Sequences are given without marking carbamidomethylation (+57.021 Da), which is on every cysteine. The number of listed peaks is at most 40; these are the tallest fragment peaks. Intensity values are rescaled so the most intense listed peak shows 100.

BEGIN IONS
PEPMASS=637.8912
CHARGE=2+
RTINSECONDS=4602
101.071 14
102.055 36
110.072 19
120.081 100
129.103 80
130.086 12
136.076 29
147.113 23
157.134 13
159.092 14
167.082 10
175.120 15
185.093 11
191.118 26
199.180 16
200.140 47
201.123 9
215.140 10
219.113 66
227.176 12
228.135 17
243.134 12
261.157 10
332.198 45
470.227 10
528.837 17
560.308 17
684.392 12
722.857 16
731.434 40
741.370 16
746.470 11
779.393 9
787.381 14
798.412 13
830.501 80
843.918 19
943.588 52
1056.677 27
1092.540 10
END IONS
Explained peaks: [(147.113, "y1"), (731.434, "y6"), (830.501, "y7"), (943.588, "y8"), (1056.677, "y9"), (528.837, "y9++"), (219.113, "b2"), (332.198, "b3"), (129.103, "y1-H2O"), (130.086, "y1-NH3"), (191.118, "a2"), (199.180, "int. LL-CO"), (227.176, "int. LL"), (102.055, "imm(E)"), (120.081, "imm(F)")]
Best hit: FALLVEDLKVK (prob. 99%)
Monoisotopic mass: 1273.7646 Da | Precursor mass error: +2.6 ppm | Bonds covered: 5 of 10 | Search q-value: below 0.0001 | Order taken from the database: F1-A2, E6-V10

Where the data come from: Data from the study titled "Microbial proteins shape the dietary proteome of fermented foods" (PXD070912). The peptides result from digestion with trypsin. These are HCD spectra acquired on Orbitrap Exploris 480.